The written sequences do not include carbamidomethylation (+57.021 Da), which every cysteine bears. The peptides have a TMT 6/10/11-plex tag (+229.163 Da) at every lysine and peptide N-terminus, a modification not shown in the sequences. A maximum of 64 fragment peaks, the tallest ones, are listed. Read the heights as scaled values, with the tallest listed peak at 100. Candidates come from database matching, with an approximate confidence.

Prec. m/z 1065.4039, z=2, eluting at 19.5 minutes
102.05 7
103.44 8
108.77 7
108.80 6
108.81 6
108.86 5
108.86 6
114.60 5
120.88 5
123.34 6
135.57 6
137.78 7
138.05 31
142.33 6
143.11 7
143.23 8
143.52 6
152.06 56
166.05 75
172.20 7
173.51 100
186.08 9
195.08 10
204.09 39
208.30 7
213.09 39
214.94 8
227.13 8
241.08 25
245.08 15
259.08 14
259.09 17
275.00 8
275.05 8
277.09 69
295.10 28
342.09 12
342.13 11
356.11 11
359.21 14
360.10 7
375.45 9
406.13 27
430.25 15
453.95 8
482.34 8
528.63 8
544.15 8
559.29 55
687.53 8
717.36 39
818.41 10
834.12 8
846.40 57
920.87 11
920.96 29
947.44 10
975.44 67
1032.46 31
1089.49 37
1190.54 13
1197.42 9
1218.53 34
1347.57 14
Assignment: EAEGTEEGGEEEDDEEM(ox) - very strong, 99%
Modified residues: oxidation on M17
Chemical formula: C79[13C]4H125N18[15N]O44S
Precursor mass error: -1.0 ppm
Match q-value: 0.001
Protein: Neurosecretory protein VGF (VGF, O15240)
Protein's organism: Homo sapiens
Precursor neutral mass: 2128.793 Da
Specificity: one end was not made by the enzyme
Residues the ladder does not order: G4-T5, E12-E15
Labelled peaks:
166.05 y1 +M(ox)
295.10 y2 +E
359.21 b1 +E
430.25 b2 +A
559.29 b3 +E
717.36 b5 +GT
846.40 b6 +E
975.44 b7 +E
1032.46 b8 +G
1089.49 b9 +G
1218.53 b10 +E
1347.57 b11 +E
277.09 y2-H2O
406.13 y3-H2O
947.44 a7
1190.54 a10
241.08 internal EE-H2O
245.08 internal ED
259.09 internal EE
342.09 internal EDD-H2O
360.10 internal EDD
102.05 immonium E

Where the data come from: Organism of origin: Homo sapiens. The peptides come from proteins digested with trypsin. The instrument was LTQ Orbitrap, and the fragmentation method was HCD.